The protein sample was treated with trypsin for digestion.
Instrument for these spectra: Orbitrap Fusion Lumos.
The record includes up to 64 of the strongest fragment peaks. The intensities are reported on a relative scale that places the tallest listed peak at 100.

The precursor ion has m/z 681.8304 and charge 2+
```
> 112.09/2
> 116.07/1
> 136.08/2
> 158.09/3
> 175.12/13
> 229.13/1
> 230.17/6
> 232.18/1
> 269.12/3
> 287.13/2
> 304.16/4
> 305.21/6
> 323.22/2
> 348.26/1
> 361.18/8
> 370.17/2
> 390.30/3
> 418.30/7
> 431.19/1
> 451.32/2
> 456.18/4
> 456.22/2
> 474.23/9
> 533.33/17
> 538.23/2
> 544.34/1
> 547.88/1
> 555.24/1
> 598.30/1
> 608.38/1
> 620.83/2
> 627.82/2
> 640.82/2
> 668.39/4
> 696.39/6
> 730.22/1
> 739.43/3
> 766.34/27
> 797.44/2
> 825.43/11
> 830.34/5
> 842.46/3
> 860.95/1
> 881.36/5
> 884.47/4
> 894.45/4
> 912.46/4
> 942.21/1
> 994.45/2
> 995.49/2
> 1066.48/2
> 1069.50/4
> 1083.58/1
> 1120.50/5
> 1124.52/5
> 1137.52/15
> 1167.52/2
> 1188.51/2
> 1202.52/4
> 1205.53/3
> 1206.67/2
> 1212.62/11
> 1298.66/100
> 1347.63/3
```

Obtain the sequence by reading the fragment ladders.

The precursor appears at m/z 681.8304 with charge 2+; its neutral mass is 1361.646 Da.

We read the y series from the C-terminus, starting from water plus a proton (19.018):
y1 175.12: +156.10 = R
y2 304.16: +129.04 = E
y4 538.23: +234.07 = maybe M(+15.99) + S; order not shown
y6 830.34: +292.11 = maybe E + Y; order not shown
MH+ minus the last y ion: 532.31 = maybe D + L/I, or E + V, or M + P, after taking off the terminal +304.21; order not shown

The b ions, taken from the N-terminus, build up from a proton (1.007):
b1 418.30: +417.29 = L/I with the terminal +304.21
b2 533.33: +115.03 = D
b3 696.39: +163.06 = Y
b4 825.43: +129.04 = E
b5 912.46: +87.03 = S
Last b ion to MH+ minus water: 432.18 = an unresolved gap

Given the precursor mass, the b ion at 912.46 and the y ion at 304.16 break bonds that are 147.04 apart: M(+15.99)

The match is [+304.2071]-LDYESM[+15.9949]ER (calculated mass 1361.646 Da). The ladders do not distinguish L from I.

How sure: 99%
Fragment ions:
m/z 112.09: immonium R-NH3
m/z 136.08: immonium Y
m/z 158.09: y1-NH3
m/z 175.12: y1
m/z 287.13: y2-NH3
m/z 304.16: y2
m/z 305.21: intact tag
m/z 390.30: a1
m/z 418.30: b1
m/z 474.23: y4-CH4SO
m/z 533.33: b2
m/z 538.23: y4
m/z 668.39: a3
m/z 696.39: b3
m/z 766.34: y6-CH4SO
m/z 797.44: a4
m/z 825.43: b4
m/z 830.34: y6
m/z 881.36: y7-CH4SO
m/z 884.47: a5
m/z 894.45: b5-H2O
m/z 912.46: b5